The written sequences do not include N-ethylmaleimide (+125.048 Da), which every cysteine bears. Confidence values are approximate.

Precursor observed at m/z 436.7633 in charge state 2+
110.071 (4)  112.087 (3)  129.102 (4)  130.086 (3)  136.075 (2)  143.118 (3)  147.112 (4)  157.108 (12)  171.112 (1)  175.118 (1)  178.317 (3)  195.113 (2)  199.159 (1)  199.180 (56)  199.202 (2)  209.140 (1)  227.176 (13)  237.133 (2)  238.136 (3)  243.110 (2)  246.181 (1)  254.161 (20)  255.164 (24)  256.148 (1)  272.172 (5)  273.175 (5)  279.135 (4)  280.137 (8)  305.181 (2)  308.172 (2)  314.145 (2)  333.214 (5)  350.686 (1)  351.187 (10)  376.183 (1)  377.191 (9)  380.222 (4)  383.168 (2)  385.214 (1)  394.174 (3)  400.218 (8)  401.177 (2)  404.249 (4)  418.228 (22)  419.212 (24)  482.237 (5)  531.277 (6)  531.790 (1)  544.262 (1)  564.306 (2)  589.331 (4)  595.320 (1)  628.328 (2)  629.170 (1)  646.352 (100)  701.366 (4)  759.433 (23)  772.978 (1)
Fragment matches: 147.112 is y1 +K, 246.181 is y2 +V, 333.214 is y3 +S, 404.249 is y4 +A, 589.331 is y6 +GQ, 646.352 is y7 +G, 759.433 is y8 +L, 380.222 is y8++, 227.176 is b2 +LL, 129.102 is y1-H2O, 130.086 is y1-NH3, 199.180 is a2, 143.118 is internal LG-CO, 171.112 is internal LG, 243.110 is internal GGQ, 314.145 is internal GGQA
Candidates, best first:
* LLGGQASVK | very strong, 99%
PTMs: none
Formula: C38H69N11O12
Calculated monoisotopic mass: 871.5127 Da
Share of listed intensity explained: 51%
Bonds covered: 7 of 8
Cleavage: one end was not made by the enzyme

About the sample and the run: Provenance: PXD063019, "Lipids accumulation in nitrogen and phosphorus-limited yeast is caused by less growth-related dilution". The study covers Yarrowia lipolytica and Rhodotorula toruloides. Experimental condition: strain: IFO0880; material: cells; method: label-free data-dependent acquisition, Orbitrap Fusion Lumos. The peptides come from proteins digested with trypsin. Frag. method: HCD.